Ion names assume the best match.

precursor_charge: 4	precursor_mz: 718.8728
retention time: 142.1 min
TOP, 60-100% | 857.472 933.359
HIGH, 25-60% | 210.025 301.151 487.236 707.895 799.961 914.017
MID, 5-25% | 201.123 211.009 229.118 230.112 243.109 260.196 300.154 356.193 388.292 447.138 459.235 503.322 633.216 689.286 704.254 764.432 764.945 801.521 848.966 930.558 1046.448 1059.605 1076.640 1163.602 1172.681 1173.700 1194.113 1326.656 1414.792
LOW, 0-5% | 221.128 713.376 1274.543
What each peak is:
m/z 260.196: y2
m/z 388.292: y3
m/z 503.322: y4
m/z 801.521: y7
m/z 930.558: y8
m/z 1059.605: y9
m/z 1172.681: y10
m/z 1414.792: y12
m/z 707.895: y12²⁺
m/z 764.432: y13²⁺
m/z 799.961: y14²⁺
m/z 857.472: y15²⁺
m/z 914.017: y16²⁺
m/z 230.112: b2
m/z 301.151: b3
m/z 487.236: b4
m/z 689.286: b6
m/z 933.359: b8
m/z 1046.448: b9
m/z 1274.543: b11
m/z 848.966: y15-NH3²⁺
m/z 459.235: a4
m/z 201.123: internal DL-CO
m/z 229.118: internal DL
m/z 243.109: internal NQ
m/z 300.154: internal LDA
m/z 356.193: internal LNQ
m/z 447.138: internal SDED
Suggested sequence: TQAWSDEDLLDALNQLEEGLKDKIK
Assignment confidence: high, 99%
Precursor mass error: +4.1 ppm | Bonds covered: 17 of 24 | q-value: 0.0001 | Observed mass: 2871.462 Da

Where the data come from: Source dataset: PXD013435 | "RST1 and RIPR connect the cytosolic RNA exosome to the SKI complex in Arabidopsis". The sample was prepared from Arabidopsis thaliana. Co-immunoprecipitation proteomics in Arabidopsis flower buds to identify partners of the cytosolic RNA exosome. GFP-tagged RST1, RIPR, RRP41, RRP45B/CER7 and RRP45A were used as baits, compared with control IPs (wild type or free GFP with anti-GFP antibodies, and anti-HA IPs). Flower buds lysed in Tris/NaCl/Triton buffer; anti-GFP (or anti-HA control) magnetic microbead IP on MACS columns; on-bead elution, trypsin digestion; nanoLC-MS/MS on EASY-nLC 1000 with Q Exactive Plus. Protein cleavage by trypsin.